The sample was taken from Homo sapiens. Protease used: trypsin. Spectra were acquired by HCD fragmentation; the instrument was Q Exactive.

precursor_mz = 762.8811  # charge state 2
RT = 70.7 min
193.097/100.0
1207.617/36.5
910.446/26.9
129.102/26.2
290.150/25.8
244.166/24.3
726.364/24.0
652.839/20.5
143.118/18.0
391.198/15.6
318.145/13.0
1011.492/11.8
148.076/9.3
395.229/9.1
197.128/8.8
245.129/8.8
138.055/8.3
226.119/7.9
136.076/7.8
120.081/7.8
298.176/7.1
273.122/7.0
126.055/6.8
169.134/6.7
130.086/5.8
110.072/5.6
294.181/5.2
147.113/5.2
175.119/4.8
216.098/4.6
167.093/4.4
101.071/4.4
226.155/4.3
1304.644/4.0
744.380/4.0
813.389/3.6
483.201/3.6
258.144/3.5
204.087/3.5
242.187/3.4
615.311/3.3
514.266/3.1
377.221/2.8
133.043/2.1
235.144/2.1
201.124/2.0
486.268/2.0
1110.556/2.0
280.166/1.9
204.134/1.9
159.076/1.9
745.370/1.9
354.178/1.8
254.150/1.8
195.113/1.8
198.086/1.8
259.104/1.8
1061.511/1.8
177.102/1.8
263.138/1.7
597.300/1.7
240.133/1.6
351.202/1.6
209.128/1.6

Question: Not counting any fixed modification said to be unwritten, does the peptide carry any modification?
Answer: Yes, it carries carbamidomethylation on the N-terminus and carbamidomethylation on C10.

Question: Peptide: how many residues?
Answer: 13 amino acid residues.

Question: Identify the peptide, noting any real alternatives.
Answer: (cam)-YPPVTPSPPC(cam)QPK
Conf.: probable, 85%
Lower-ranked matches: n/a

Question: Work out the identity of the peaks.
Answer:
a1 193.097
y11 1207.617
y8 910.446
y1-H2O 129.102
a2 290.150
y2 244.166
y6 726.364
y12 2+ 652.839
b2 318.145
y9 1011.492
int(PPVT) 395.229
int(PV) 197.128
int(QP) 226.119
imm Y 136.076
int(PVT) 298.176
int(PV-CO) 169.134
y1-NH3 130.086
int(PPV) 294.181
y1 147.113
imm Q 101.071
y2-H2O 226.155
y7 813.389
int(PPC(cam)Q) 483.201
b5 615.311
b4 514.266
imm C(cam) 133.043
int(VT) 201.124
a4 486.268
y10 1110.556
int(PVT-H2O) 280.166
int(PP) 195.113
b5-H2O 597.300

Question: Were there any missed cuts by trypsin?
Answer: Zero missed sites.